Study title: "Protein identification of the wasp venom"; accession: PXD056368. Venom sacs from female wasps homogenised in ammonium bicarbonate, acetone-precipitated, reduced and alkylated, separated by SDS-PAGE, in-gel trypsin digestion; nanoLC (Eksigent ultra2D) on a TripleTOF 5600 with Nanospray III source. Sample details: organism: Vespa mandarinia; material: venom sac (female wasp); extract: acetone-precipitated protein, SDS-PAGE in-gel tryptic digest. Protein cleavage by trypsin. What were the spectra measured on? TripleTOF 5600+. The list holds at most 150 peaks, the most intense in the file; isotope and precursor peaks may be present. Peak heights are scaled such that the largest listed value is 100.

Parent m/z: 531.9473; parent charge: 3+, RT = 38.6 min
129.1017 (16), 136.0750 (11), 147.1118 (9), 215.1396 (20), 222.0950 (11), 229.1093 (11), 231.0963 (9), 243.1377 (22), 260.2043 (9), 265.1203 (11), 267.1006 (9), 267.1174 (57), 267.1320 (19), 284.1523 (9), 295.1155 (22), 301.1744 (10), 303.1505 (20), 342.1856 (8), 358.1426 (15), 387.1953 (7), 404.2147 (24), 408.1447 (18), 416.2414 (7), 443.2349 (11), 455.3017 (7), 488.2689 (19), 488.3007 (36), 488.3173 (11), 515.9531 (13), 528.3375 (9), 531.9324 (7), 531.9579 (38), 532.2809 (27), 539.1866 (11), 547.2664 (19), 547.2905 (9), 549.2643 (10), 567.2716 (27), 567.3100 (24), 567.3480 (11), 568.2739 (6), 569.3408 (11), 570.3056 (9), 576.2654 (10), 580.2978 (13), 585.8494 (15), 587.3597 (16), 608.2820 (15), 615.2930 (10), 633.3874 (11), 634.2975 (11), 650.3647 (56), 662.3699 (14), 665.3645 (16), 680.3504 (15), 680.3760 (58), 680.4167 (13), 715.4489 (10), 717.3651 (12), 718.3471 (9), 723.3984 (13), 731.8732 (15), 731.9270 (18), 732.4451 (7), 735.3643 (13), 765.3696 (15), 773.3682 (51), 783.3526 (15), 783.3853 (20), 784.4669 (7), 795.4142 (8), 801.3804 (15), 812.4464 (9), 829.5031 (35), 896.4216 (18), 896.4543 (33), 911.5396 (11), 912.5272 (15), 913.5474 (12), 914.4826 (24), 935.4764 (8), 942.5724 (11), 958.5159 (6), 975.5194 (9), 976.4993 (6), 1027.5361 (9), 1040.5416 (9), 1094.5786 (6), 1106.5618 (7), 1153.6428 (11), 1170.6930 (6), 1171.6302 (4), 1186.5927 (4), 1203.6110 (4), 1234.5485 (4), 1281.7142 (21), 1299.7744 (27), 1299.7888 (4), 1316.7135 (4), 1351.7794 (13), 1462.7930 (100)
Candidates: {"MYEDLINKVPMLK": "99%"}
Formula: C72H120N16O20S2 | Theoretical neutral mass: 1592.8306 Da | Matched intensity: 30% | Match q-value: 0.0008 | Order taken from the database: M11-L12
Explained peaks: 147.1118 y1 +K | 587.3597 y5 | 715.4489 y6 +K | 829.5031 y7 +N | 942.5724 y8 +I | 528.3375 y9++ +L | 1170.6930 y10 +D | 585.8494 y10++ | 650.3647 y11++ +E | 1462.7930 y12 +Y | 488.2689 y12+++ | 295.1155 b2 +MY | 539.1866 b4 +ED | 1106.5618 b9 | 1203.6110 b10 +P | 129.1017 y1-H2O | 1153.6428 y10-NH3 | 1281.7142 y11-H2O | 723.3984 y12-NH3++ | 1186.5927 b10-NH3 | 267.1174 a2 | 342.1856 internal PML | 455.3017 internal INKV | 136.0750 Y immonium